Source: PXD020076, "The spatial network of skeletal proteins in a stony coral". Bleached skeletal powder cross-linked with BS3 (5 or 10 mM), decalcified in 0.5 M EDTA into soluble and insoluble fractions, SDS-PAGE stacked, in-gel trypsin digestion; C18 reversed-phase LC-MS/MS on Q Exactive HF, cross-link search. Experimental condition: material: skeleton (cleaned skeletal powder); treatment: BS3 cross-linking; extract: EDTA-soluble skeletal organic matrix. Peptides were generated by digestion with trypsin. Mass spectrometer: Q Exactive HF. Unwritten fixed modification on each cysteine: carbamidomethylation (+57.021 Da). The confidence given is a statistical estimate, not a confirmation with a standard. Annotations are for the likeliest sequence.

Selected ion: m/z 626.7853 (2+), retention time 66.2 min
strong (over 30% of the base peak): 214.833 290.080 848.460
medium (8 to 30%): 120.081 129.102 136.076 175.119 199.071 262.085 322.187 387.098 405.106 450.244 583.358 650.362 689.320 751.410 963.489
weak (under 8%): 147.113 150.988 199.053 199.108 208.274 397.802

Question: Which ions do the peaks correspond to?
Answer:
imm F	120.081
y(1)	175.119
internal PT	199.108
a(2)	262.085
b(2)	290.080
y(2)	322.187
b(3)-18	387.098
b(3)	405.106
y(3)	450.244
y(5)	650.362
y(6)	751.410
y(7)	848.460
y(8)	963.489

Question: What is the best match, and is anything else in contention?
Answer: CEDPTSLQFR (99%)

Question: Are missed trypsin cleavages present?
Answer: Count: 0.